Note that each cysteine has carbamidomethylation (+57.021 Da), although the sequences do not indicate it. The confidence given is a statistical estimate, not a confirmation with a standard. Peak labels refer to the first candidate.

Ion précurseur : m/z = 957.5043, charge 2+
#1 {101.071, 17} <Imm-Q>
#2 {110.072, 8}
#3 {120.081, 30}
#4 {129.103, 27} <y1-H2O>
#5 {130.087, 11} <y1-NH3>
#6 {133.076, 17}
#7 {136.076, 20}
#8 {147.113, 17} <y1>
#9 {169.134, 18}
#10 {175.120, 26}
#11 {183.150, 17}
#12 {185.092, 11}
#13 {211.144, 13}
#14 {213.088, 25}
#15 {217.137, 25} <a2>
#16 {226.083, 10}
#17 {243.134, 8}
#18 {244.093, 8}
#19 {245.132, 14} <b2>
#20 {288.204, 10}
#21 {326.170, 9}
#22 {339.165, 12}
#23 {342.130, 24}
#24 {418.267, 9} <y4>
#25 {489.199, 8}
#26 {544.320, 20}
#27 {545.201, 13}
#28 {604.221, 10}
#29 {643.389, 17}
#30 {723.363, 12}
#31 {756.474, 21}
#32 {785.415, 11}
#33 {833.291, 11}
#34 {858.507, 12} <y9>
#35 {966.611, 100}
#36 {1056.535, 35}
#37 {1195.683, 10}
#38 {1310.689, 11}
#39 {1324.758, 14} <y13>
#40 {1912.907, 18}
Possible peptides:
* IMETDPLQQGQALASALK, probability 90%
Modifications: none; Calculated mass: 1912.9928 Da; Precursor mass error: +0.6 ppm; Protein: Guanine nucleotide-binding protein-like 3-like protein (GNL3L, Q9NVN8); Species: Homo sapiens; Observed mass: 1912.994 Da; Order taken from the database: I1-M2, E3-D5, P6-Q9, G10-A14, S15-L17

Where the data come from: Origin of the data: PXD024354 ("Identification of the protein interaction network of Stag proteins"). This sample is of Homo sapiens origin. The sample: strain: HCT116 RAD21-mAID-mClover OsTIR1; material: chromatin-bound protein immunoprecipitate. Peptides were produced with trypsin as the protease. Instrument used: Q Exactive. Peaks come from MaxQuant's processed lists, in which most multiply charged fragments are given as 1+.